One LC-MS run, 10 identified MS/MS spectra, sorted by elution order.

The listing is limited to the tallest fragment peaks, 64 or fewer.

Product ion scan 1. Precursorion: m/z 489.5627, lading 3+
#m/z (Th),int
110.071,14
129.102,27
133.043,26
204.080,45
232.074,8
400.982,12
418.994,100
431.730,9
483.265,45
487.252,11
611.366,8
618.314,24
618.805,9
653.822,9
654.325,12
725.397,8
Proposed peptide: C[Carbamidomethyl]ANMQHNKPNPR
Confidence in the match: very high, 99%
Matched peaks: [(204.08, "a2"), (483.27, "y4"), (133.04, "a1"), (618.31, "y10^2"), (110.07, "imm H"), (654.33, "y11^2 isotope"), (487.25, "y8-17^2"), (653.82, "y11^2"), (431.73, "y7^2"), (611.37, "y5"), (232.07, "b2"), (725.40, "y6")]

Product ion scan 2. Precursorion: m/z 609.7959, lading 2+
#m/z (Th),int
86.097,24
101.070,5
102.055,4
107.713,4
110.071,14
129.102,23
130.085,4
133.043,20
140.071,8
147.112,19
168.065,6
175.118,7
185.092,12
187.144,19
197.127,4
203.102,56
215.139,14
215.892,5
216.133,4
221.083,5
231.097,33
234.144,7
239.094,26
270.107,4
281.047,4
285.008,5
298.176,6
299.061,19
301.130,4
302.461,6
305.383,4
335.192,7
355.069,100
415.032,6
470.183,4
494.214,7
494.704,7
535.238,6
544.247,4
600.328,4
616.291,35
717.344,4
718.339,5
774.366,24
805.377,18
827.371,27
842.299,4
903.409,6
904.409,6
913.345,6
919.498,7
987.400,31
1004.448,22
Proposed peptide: LTTEGTPGDAEK
Confidence in the match: very high, 99%
Matched peaks: [(616.29, "y6"), (86.10, "imm L/I"), (774.37, "y8"), (129.10, "y1-18"), (1004.45, "y10"), (147.11, "y1"), (187.14, "a2"), (215.14, "b2"), (494.21, "y10-17^2"), (298.18, "b3-18"), (904.41, "y9 isotope"), (903.41, "y9"), (544.25, "y11-18^2"), (270.11, "internal PGD"), (197.13, "b2-18"), (717.34, "y7"), (470.18, "internal PGDAE"), (130.09, "y1-17"), (102.06, "imm E")]

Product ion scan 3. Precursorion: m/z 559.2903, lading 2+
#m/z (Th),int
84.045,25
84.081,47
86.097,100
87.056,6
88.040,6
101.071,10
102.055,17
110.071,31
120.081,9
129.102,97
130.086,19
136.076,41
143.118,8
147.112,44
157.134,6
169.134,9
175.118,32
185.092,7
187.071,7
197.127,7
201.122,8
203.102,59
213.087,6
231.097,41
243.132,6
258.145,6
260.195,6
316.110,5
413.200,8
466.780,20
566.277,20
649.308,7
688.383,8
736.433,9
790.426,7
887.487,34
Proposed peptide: TEAQDEAIIK
Confidence in the match: high, 90%
Matched peaks: [(86.10, "imm L/I"), (129.10, "y1-18"), (203.10, "a2"), (84.08, "imm K-17"), (147.11, "y1"), (231.10, "b2"), (887.49, "y8"), (84.05, "imm E-18"), (130.09, "y1-17"), (102.06, "imm E"), (101.07, "imm Q"), (688.38, "y6"), (213.09, "b2-18"), (88.04, "imm D"), (260.20, "y2"), (316.11, "internal DEA")]

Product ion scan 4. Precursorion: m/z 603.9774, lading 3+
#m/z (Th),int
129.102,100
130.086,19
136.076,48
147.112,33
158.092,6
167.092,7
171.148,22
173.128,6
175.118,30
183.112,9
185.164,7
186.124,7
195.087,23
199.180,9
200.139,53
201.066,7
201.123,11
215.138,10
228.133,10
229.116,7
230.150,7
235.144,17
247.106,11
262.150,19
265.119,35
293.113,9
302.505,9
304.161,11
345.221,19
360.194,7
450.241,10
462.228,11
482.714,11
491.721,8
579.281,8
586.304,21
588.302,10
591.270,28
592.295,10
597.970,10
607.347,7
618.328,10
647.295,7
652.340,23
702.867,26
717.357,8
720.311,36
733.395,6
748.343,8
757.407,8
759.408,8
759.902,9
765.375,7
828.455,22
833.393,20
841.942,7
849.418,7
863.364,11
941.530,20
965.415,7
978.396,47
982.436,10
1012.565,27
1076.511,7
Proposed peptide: EYITKVDKLEEAESR
Confidence in the match: very high, 99%
Matched peaks: [(136.08, "imm Y"), (720.31, "y6"), (265.12, "a2"), (175.12, "y1"), (591.27, "y5"), (702.87, "y12^2"), (652.34, "y11^2"), (833.39, "y7"), (262.15, "y2"), (462.23, "y4"), (597.97, "parent-18^3"), (588.30, "y10^2"), (293.11, "b2"), (759.41, "y13^2"), (1076.51, "y9"), (158.09, "y1-17")]
Probably co-isolated: NLDDTIDDER, 2+, precursor 603.27. Ions: b2 228.13, y2 304.16, y5 647.30, y6 748.34, y7 863.36, y8 978.40

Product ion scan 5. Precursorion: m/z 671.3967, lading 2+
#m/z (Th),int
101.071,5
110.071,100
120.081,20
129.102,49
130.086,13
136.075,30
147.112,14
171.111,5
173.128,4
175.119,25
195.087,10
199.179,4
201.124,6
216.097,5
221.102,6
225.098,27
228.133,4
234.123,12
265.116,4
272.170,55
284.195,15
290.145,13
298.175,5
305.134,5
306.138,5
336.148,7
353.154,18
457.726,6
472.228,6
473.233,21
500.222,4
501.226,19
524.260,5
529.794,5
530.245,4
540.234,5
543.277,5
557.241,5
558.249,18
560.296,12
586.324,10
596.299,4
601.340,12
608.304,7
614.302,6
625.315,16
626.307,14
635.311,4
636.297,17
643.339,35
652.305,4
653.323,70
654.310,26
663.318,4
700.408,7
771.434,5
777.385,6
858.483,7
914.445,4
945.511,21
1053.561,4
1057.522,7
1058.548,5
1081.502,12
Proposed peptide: GLLLSSAVSPNKR
Confidence in the match: high, 90%
Matched peaks: [(175.12, "y1"), (945.51, "y9"), (284.20, "b3"), (601.34, "y5"), (858.48, "y8"), (700.41, "y6"), (529.79, "y10^2"), (171.11, "b2"), (771.43, "y7")]

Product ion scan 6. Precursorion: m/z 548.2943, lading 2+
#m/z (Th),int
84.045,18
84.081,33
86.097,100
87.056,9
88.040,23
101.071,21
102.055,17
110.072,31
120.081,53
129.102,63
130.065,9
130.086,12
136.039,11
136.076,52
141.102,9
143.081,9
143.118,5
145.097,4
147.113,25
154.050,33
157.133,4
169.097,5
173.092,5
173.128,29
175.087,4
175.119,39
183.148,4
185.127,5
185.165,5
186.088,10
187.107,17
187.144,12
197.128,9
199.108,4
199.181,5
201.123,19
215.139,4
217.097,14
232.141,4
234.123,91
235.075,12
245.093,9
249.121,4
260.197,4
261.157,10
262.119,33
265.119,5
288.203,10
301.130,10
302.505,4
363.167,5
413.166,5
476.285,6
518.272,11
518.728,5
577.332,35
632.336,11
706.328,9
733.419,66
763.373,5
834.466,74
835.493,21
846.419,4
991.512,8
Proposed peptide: NFTGVTSTIR
Confidence in the match: very high, 99%
Matched peaks: [(86.10, "imm L/I"), (234.12, "a2"), (834.47, "y8"), (733.42, "y7"), (120.08, "imm F"), (175.12, "y1"), (577.33, "y5"), (262.12, "b2"), (173.13, "internal VT-28"), (201.12, "internal VT"), (187.14, "internal TI-28"), (288.20, "y2"), (87.06, "a1"), (245.09, "b2-17"), (197.13, "internal TI-18"), (476.29, "y4"), (363.17, "b3"), (249.12, "internal FT"), (215.14, "internal TI")]

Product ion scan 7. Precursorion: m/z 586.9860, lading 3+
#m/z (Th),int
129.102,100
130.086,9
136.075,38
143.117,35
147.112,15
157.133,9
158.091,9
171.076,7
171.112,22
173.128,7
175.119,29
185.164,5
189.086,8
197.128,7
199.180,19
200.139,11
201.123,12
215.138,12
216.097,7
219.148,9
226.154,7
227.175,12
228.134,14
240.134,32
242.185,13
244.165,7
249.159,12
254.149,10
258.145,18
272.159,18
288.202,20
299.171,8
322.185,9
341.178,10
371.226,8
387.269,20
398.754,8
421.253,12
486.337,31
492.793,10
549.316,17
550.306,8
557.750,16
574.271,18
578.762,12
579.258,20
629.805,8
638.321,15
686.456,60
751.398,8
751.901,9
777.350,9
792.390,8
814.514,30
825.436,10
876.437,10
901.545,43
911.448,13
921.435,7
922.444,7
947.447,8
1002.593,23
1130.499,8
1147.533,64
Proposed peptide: GSILLKPEENEQVFR
Confidence in the match: very high, 99%
Matched peaks: [(1147.53, "y9"), (240.13, "b3-18"), (175.12, "y1"), (258.15, "b3"), (574.27, "y9^2"), (549.32, "y4"), (638.32, "y10^2"), (421.25, "y3"), (158.09, "y1-17"), (322.19, "y2"), (751.90, "y12^2 isotope"), (792.39, "y6"), (629.81, "y10-17^2"), (751.40, "y12^2"), (371.23, "b4"), (1130.50, "y9-17"), (922.44, "y7 isotope"), (921.44, "y7")]
Probably co-isolated: GLTSQTVVVLR, 2+, precursor 586.85. Ions: b2 171.11, b3 272.16, y2 288.20, y3 387.27, y4 486.34, y6 686.46, y7 814.51, y8 901.55, y9 1002.59

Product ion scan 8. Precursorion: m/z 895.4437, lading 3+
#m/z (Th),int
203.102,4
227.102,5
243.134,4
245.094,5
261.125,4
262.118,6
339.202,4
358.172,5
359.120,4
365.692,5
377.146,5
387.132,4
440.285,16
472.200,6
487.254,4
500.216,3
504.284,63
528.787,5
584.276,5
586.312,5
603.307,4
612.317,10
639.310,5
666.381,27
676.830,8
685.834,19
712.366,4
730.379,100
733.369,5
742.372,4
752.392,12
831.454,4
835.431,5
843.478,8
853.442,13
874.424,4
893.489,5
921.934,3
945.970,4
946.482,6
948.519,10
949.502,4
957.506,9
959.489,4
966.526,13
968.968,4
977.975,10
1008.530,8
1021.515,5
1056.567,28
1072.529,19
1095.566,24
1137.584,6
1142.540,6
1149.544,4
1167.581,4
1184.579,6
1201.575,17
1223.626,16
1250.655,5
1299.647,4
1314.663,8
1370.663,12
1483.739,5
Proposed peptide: TTGLEHLTLEQM[Oxidation]LEDNLPEPM[Oxidation]LK
Confidence in the match: very high, 99%
Matched peaks: [(730.38, "y6"), (504.28, "y4"), (666.38, "y6-64"), (1095.57, "b10"), (685.83, "b12^2"), (1072.53, "y9"), (1201.58, "y10"), (440.29, "y4-64"), (1223.63, "b11"), (966.53, "b9"), (853.44, "b8"), (1370.66, "b12"), (752.39, "b7"), (977.98, "b17^2"), (948.52, "b9-18"), (612.32, "b11^2"), (957.51, "y8"), (1314.66, "y11"), (1008.53, "y9-64"), (676.83, "b12-18^2"), (472.20, "internal LEDN"), (1137.58, "y10-64"), (835.43, "b8-18"), (245.09, "internal PM[Oxidation]"), (733.37, "b13-18^2"), (584.28, "internal PEPM[Oxidation]L"), (1483.74, "b13"), (227.10, "internal PE"), (365.69, "y6^2"), (639.31, "b6"), (1250.66, "y11-64"), (243.13, "internal LE"), (487.25, "y4-17"), (203.10, "b2"), (742.37, "b13^2"), (261.13, "internal M[Oxidation]L"), (603.31, "b11-18^2"), (712.37, "y6-18"), (968.97, "b17-18^2"), (359.12, "internal EDN")]

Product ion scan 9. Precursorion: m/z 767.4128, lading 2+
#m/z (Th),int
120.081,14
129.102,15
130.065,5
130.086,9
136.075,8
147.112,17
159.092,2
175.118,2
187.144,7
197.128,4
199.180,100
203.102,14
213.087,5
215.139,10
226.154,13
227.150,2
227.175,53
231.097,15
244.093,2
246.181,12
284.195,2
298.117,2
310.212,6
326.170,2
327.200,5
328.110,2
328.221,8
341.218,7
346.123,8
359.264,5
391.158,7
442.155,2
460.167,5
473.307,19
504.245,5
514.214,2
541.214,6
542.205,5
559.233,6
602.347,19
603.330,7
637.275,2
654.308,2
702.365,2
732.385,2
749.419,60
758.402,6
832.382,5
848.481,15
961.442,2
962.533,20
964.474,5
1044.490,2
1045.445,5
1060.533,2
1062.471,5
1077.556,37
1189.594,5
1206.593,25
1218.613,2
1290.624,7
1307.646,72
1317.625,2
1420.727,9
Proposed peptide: ILTEDNVFENLVK
Confidence in the match: very high, 99%
Matched peaks: [(199.18, "a2"), (1307.65, "y11"), (749.42, "y6"), (227.18, "b2"), (1077.56, "y9"), (1206.59, "y10"), (962.53, "y8"), (473.31, "y4"), (602.35, "y5"), (147.11, "y1"), (231.10, "internal TE"), (129.10, "y1-18"), (848.48, "y7"), (203.10, "internal TE-28"), (120.08, "imm F"), (246.18, "y2"), (215.14, "internal LT"), (130.09, "y1-17"), (1420.73, "y12"), (328.22, "b3"), (346.12, "internal TED"), (391.16, "internal FEN"), (187.14, "internal LT-28"), (1290.62, "y11-17"), (310.21, "b3-18"), (758.40, "parent-18^2"), (359.26, "y3"), (504.25, "internal FENL"), (460.17, "internal TEDN"), (327.20, "internal NLV"), (213.09, "internal TE-18"), (197.13, "internal LT-18"), (1044.49, "b9-17"), (732.39, "y6-17"), (1060.53, "y9-17"), (244.09, "internal EN")]

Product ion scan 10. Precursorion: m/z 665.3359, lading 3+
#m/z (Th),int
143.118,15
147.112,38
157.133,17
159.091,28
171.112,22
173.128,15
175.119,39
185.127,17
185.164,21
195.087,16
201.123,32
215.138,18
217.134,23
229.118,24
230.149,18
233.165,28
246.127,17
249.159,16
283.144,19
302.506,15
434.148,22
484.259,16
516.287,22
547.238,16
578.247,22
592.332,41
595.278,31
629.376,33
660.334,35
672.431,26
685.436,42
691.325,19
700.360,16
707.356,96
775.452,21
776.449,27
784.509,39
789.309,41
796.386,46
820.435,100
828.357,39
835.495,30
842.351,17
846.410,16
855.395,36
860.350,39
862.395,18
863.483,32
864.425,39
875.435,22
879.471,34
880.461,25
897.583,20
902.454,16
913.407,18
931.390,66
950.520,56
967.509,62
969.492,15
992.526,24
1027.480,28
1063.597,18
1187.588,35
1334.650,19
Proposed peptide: FPTGGSIFGYFIDSETKK
Confidence in the match: very high, 99%
Matched peaks: [(820.44, "y7"), (707.36, "y6"), (967.51, "y8"), (592.33, "y5"), (864.43, "b9"), (147.11, "y1"), (1187.59, "y10"), (660.33, "b7"), (1027.48, "b10"), (217.13, "a2"), (875.44, "y16^2"), (1334.65, "y11"), (846.41, "b9-18"), (484.26, "y8^2")]
Probably co-isolated: THNLEPYFESFINNLR, 3+, precursor 665.33. Ions: y1 175.12, y4 516.29, b5 595.28, y5 629.38, b7 855.40

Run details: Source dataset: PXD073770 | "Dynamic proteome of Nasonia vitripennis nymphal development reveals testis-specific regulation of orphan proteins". The material is from Nasonia vitripennis. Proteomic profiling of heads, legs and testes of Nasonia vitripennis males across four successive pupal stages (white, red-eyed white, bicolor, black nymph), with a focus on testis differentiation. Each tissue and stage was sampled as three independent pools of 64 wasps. enzyme=trypsin. Mass spectrometer used: Q Exactive HF.